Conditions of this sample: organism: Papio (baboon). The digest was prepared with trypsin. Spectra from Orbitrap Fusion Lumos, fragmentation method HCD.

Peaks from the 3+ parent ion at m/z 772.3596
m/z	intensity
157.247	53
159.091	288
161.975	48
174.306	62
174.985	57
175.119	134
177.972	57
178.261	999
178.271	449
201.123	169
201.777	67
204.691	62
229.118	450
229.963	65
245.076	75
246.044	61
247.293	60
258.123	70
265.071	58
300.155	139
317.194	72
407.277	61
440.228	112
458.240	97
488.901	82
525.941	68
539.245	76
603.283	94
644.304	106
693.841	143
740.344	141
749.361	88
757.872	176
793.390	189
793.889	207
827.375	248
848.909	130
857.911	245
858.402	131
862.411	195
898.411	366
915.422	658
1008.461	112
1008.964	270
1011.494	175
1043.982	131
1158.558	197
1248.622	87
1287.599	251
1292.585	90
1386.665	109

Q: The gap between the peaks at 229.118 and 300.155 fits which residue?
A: Between the peaks lies a gap of 71.037, matching alanine (A), for which the residue mass is 71.037.

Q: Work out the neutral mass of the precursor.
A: It comes to 2314.057 Da, via (m/z − 1.00728) × 3.

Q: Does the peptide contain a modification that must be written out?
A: No, there is none to report.

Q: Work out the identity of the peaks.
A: 175.119 [y1 +R], 317.194 [y3 +AA], 603.283 [y6 +GND], 740.344 [y7 +H], 827.375 [y8 +S], 898.411 [y9 +A], 1011.494 [y10 +L], 1158.558 [y11 +F], 1287.599 [y12 +E], 644.304 [y12²⁺], 1386.665 [y13 +V], 693.841 [y13²⁺], 757.872 [y14²⁺ +Q], 793.390 [y15²⁺ +A], 857.911 [y16²⁺ +E], 915.422 [y17²⁺ +D], 1008.461 [y18²⁺ +W], 1043.982 [y19²⁺ +A], 229.118 [b2 +LD], 300.155 [b3 +A], 749.361 [y14-NH3²⁺], 848.909 [y16-H2O²⁺], 201.123 [a2], 245.076 [int(DE)], 258.123 [int(AW)], 159.091 [W immonium], 793.889 [y15²⁺ iso1]

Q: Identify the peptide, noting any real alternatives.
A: LDAWDEAQVEFLASHGNDAAR 99%

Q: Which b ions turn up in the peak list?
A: b2 and b3.

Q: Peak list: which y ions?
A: y1, y3, y6, y7, y8, y9, y10, y11, y12, y13, y14, y15, y16, y17, y18 and y19.

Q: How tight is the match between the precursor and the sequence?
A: The calculated m/z equals 772.3611; accordingly, the error equals -1.9 ppm.

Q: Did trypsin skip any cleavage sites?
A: None present.